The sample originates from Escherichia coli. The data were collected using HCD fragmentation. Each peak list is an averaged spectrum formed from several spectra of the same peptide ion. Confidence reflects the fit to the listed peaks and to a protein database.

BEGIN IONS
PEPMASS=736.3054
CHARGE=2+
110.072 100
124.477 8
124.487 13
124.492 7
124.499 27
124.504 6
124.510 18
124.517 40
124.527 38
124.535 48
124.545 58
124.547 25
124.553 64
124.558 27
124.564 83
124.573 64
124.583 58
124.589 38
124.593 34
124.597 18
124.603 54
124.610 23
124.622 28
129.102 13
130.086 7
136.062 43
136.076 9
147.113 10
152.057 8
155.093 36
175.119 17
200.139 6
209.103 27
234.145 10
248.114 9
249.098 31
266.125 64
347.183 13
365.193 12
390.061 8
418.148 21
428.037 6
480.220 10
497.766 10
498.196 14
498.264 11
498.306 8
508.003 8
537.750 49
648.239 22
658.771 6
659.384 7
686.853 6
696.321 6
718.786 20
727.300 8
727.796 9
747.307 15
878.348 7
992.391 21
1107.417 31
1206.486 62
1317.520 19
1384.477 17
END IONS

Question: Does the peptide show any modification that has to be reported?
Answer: Yes, it has phosphorylation on Y10.

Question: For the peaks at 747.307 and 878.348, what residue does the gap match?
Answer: Gap: 131.041 | Match: methionine (M) | Residue mass: 131.040

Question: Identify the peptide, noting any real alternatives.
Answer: HQVDNMVTEY[+79.9663]R [99%]

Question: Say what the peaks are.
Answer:
immonium H	110.07
immonium Y	136.08
y1+	175.12
b2-H2O+	248.11
b2-NH3+	249.10
b2+	266.13
b3-H2O+	347.18
b3+	365.19
y2+	418.15
b4+	480.22
y4+	648.24
y10-H2O++	658.77
p-H2O++	727.30
p-NH3++	727.80
y5+	747.31
y6+	878.35
y7+	992.39
y8+	1107.42
y9+	1206.49
y10-NH3+	1317.52

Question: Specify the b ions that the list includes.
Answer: b2, b3 and b4.

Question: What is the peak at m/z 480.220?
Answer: m/z 480.220 = b4+; the first 4 residues (HQVD), charge 1+.